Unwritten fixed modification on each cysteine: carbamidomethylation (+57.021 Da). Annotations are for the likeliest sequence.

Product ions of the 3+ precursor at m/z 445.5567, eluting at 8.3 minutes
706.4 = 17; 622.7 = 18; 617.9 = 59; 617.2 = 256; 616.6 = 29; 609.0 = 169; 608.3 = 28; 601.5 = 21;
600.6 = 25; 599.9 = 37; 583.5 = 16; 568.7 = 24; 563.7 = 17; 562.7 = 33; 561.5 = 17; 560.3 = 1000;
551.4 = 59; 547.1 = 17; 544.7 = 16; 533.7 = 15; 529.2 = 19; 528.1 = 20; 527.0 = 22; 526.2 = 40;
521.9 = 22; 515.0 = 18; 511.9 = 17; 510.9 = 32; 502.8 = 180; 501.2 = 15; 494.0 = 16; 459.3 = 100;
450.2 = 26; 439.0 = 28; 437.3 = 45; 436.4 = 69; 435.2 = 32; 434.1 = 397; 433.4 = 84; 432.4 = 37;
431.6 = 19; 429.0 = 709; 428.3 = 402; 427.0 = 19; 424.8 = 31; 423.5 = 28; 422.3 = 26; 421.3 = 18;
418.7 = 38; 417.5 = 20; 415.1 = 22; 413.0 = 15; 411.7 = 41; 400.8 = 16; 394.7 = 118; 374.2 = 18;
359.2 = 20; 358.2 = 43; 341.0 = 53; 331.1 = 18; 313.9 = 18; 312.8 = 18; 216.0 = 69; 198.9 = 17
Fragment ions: y7++ = 394.7 | y8++ = 459.3 | y9++ = 502.8 | y10++ = 560.3 | y11++ = 617.2 | b2+ = 216.0
Peptide call: TNDSEATNKLNK
Match confidence: confident
Calculated mass: 1333.6474 Da | Share of listed intensity explained: 35% | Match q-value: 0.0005 | Precursor neutral mass: 1333.648 Da

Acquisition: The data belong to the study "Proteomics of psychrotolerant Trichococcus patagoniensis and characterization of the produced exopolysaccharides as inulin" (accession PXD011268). The sample derives from Trichococcus patagoniensis. Experimental condition: strain: DSM 18806T; material: cells; treatment: growth at 30 °C; extract: French press lysate, in-gel tryptic digest; fraction: gel slice a. enzyme=trypsin. The peptide ions were fragmented by CID; the mass spectrometer was LTQ Orbitrap. Fragments were measured at unit resolution, so match them within 0.5 m/z.